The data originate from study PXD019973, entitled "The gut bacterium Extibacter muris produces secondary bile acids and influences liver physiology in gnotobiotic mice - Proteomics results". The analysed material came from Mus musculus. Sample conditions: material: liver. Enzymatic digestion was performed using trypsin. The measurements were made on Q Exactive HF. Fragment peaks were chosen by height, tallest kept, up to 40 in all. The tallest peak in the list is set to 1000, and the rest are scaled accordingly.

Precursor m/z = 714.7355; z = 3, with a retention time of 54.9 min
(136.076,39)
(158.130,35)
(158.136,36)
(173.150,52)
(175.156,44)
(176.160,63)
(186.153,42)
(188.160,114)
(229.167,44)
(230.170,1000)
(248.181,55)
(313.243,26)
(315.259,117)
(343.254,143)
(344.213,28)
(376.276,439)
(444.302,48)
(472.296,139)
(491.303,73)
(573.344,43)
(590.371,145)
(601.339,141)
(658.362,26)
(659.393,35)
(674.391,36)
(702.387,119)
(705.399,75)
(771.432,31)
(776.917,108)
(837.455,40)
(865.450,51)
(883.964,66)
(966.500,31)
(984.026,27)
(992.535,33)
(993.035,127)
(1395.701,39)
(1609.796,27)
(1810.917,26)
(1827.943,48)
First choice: (tmt)-LEETYTNK(tmt)DVDK(tmt) (confidence 99%)
Chemical formula: C86[13C]12H159N18[15N]3O31
Precursor error: +1.0 ppm
Share of listed intensity explained: 76%
Source protein: Hydroxymethylglutaryl-CoA synthase, mitochondrial (Hmgcs2, P54869)
Location: 343-354
Protein's organism: Mus musculus
Residues whose order the peaks leave open: N7-K8
Fragment annotation: {"tag ion": 230.170, "y1": 376.276, "y3": 590.371, "b1": 343.254, "b3": 601.339, "b2": 472.296, "b4": 702.387, "a1": 315.259, "b9++": 776.917, "y4": 705.399, "y2": 491.303, "b11++": 883.964, "b5": 865.450, "a2": 444.302, "a3": 573.344, "a5": 837.455, "imm. Y": 136.076, "a4": 674.391, "b6": 966.500, "y9++": 771.432}